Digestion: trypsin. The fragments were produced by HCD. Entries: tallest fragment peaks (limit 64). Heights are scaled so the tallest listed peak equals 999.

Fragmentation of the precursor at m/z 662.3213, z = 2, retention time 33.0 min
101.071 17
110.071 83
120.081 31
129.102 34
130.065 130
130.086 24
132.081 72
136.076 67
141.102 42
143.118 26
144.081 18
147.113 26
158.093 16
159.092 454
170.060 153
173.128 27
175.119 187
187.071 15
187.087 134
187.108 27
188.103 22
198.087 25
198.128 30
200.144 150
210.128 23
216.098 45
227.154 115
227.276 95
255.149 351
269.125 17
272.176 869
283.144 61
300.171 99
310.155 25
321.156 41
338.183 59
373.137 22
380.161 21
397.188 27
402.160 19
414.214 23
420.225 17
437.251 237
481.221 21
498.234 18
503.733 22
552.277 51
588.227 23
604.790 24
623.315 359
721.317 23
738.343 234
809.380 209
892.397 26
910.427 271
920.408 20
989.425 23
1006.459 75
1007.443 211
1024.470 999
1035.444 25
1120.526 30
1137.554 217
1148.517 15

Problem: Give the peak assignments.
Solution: 1024.470 -> y9; 272.176 -> a2; 159.092 -> imm W; 623.315 -> y5; 910.427 -> y8; 437.251 -> y3; 738.343 -> y6; 1137.554 -> y10; 1007.443 -> y9-NH3; 809.380 -> y7; 175.119 -> y1; 300.171 -> b2; 1006.459 -> y9-H2O; 136.076 -> imm Y; 338.183 -> y2; 552.277 -> y4; 216.098 -> int NT; 321.156 -> y2-NH3; 1120.526 -> y10-NH3; 397.188 -> b3-NH3; 198.087 -> int NT-H2O; 414.214 -> b3; 721.317 -> y6-NH3; 188.103 -> int NT-CO; 503.733 -> y9-H2O^2; 373.137 -> int ADAD; 402.160 -> int NTAD; 498.234 -> b4-NH3; 420.225 -> y3-NH3; 158.093 -> y1-NH3; 187.071 -> int AD

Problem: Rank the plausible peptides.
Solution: WINTADADVYR [secure]

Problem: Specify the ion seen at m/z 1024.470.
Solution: m/z 1024.470 is due to y9, that is, the last 9 residues (NTADADVYR), charge 1+.

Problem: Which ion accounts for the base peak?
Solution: The ion at m/z 1024.470 is y9, corresponding to the last 9 residues (NTADADVYR), charge 1+.

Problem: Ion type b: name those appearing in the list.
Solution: b2 and b3.